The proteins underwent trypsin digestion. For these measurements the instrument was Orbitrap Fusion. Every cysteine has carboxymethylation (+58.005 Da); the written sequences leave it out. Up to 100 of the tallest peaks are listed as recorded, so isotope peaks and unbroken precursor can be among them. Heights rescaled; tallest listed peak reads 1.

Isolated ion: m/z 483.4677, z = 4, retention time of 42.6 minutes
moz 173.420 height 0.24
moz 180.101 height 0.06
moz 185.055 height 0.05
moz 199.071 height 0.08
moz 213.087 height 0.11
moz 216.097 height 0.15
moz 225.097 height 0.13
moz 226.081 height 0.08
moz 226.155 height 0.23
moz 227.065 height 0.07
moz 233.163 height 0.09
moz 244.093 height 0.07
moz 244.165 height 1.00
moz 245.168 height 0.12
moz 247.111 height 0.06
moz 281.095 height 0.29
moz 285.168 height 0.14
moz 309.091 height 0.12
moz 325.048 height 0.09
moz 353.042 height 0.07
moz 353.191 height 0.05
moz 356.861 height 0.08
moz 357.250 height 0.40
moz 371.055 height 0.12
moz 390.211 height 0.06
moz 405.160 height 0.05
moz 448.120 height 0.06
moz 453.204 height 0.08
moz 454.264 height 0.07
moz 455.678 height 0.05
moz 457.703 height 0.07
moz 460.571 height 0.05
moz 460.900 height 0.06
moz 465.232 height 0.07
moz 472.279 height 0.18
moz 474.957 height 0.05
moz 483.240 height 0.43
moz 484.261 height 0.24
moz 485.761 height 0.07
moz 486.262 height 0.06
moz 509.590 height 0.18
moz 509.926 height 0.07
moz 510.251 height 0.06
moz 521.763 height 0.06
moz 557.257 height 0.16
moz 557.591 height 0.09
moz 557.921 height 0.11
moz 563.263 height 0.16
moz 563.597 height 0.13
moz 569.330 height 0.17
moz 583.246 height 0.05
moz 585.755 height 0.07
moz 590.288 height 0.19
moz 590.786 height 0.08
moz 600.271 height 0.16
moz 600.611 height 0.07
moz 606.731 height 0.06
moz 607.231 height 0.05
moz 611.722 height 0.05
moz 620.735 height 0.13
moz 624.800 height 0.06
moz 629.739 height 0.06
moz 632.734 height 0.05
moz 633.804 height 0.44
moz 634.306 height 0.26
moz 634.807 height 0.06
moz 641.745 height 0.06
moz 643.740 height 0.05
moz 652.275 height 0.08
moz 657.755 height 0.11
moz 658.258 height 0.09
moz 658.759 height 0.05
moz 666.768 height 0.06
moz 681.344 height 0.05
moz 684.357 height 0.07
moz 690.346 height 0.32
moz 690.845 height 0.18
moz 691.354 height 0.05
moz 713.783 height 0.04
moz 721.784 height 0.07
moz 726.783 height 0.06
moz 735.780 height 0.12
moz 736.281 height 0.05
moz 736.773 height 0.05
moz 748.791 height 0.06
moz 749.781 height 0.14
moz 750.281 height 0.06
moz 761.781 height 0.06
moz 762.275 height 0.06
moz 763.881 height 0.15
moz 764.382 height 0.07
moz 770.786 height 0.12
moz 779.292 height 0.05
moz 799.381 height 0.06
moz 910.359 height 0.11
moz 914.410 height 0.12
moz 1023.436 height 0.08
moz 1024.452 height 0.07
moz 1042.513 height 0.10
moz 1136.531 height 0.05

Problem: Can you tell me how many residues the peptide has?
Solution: Residue count: 16.

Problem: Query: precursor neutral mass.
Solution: 1929.842 Da, the result of (m/z minus 1.00728) times 4.

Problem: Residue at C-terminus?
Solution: K = lysine.

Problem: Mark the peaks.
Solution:
244.17,y2 +PK
357.25,y3 +L
472.28,y4 +D
569.33,y5 +P
285.17,y5^2
684.36,y6 +S(+27.99)
799.38,y7 +D
914.41,y8 +D
457.70,y8^2
1042.51,y9 +K
521.76,y9^2
590.29,y10^2 +H
633.80,y11^2 +S
690.35,y12^2 +L
460.57,y12^3
763.88,y13^2 +F
509.59,y13^3
563.26,y14^3 +C
244.09,b2 +NE
226.16,y2-H2O
454.26,y4-H2O
624.80,y11-H2O^2
681.34,y12-H2O^2
226.08,b2-H2O
227.07,b2-NH3
721.78,b12-NH3^2
779.29,b13-NH3^2
216.10,a2
213.09,internal S(+27.99)P
225.10,internal SH
281.10,internal CF-CO
309.09,internal CF
245.17,y2 iso1
509.93,y13^3 iso1
563.60,y14^3 iso1
590.79,y10^2 iso1
634.31,y11^2 iso1
634.81,y11^2 iso2
690.85,y12^2 iso1
764.38,y13^2 iso1

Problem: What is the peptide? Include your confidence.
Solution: NECFLSHKDDS(+27.99)PDLPK, strong

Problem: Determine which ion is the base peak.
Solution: Ion: y2. m/z: 244.165. Corresponds to the last 2 residues (PK), charge 1+.

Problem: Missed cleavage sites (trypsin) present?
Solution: The number of missed sites is 1: after K8.

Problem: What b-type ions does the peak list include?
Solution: b2.